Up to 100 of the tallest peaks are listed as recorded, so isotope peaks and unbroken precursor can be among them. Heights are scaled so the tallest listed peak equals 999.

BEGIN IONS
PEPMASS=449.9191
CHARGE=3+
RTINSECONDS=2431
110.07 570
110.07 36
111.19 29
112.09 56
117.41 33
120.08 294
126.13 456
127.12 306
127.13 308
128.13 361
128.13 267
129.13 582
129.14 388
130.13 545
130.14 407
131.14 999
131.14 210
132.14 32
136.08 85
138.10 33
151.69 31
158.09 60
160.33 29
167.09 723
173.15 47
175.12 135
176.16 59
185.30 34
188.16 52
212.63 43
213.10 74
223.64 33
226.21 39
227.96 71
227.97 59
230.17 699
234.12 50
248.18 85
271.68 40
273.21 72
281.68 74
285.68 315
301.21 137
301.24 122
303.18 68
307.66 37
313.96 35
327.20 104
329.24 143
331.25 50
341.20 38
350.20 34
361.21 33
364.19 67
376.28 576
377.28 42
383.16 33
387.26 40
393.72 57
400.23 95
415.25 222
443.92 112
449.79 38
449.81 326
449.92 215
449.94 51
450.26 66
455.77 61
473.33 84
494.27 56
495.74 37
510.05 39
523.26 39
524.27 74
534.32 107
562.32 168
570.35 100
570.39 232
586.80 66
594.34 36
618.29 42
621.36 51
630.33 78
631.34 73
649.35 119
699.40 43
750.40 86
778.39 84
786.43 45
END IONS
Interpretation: [TMT6plex]-ANFSEH[Carbamidomethyl]K[TMT6plex], probability 90%
Modifications: a TMT 6/10/11-plex tag on the N-terminus, carbamidomethylation on H6 and a TMT 6/10/11-plex tag on K7
Molecular formula: C54[13C]8H96N14[15N]2O17
Calculated mass: 1346.7348 Da
Precursor error: +0.5 ppm
Cleavages seen: 6 of 6
Protein: Large ribosomal subunit protein eL6 (RpL6, Q9V9W3)
Taxon: Drosophila melanogaster
Neutral mass: 1346.735 Da
Stretches of unproven order: none
Assigned peaks: 110.07 imm(H), 120.08 imm(F), 126.13 reporter ion, 127.12 reporter ion, 127.13 reporter ion, 128.13 reporter ion, 128.13 reporter ion, 129.13 reporter ion, 129.14 reporter ion, 130.13 reporter ion, 130.14 reporter ion, 131.14 reporter ion, 131.14 reporter ion, 132.14 reporter ion iso1, 230.17 intact tag, 273.21 a1, 285.68 y2²⁺, 301.21 b1, 341.20 y3-H2O²⁺, 350.20 y3²⁺, 376.28 y1, 377.28 y1 iso1, 387.26 a2, 393.72 y4²⁺, 415.25 b2, 443.92 precursor-H2O³⁺, 449.92 precursor³⁺, 524.27 y6²⁺, 534.32 a3, 562.32 b3, 570.35 y2, 621.36 a4, 649.35 b4, 699.40 y3, 750.40 a5, 778.39 b5, 786.43 y4

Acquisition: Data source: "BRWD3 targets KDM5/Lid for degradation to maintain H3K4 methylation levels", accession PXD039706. The sample material stems from Drosophila melanogaster. Sample conditions: material: embryos; time: 18-24 h after egg laying; extract: anti-HA immunoprecipitation; mixed conditions: BRWD3-HA IP and Oregon-R control IP, 3 replicates each. The digestion used trypsin. Tandem mass spectra were obtained on Orbitrap Fusion by means of HCD fragmentation.